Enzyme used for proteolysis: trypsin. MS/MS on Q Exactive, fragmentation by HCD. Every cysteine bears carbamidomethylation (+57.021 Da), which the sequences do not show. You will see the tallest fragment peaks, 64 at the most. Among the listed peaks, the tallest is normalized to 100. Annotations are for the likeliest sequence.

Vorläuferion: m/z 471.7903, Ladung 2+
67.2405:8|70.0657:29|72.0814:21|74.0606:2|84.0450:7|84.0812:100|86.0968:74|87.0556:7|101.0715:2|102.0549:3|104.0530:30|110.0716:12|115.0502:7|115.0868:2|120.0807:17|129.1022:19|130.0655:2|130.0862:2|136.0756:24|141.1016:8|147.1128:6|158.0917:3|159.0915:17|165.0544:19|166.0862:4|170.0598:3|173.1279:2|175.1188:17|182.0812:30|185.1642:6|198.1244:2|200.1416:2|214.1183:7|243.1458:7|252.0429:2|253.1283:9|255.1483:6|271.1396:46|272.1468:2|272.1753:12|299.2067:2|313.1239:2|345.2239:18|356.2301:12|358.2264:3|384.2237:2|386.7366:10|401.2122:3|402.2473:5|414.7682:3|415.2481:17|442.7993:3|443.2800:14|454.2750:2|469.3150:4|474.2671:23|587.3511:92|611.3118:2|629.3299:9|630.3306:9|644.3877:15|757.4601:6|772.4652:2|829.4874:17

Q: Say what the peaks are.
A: 84.0450 (imm. E-18) | 86.0968 (imm. L/I) | 102.0549 (imm. E) | 158.0917 (y1-17) | 175.1188 (y1) | 345.2239 (y3) | 356.2301 (b2) | 415.2481 (y6(2+)) | 469.3150 (b3) | 474.2671 (y4) | 587.3511 (y5) | 829.4874 (y6)

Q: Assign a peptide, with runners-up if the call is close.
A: LK(gg)LEGLR
Estimated confidence: high

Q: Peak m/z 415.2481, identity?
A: Peak m/z 415.2481 -> y6(2+): the last 6 residues (KLEGLR), charge 2+.

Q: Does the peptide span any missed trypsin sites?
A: Zero.

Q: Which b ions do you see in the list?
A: b2 and b3.

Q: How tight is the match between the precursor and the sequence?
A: theoretical_mz=471.7902; error=+0.2 ppm.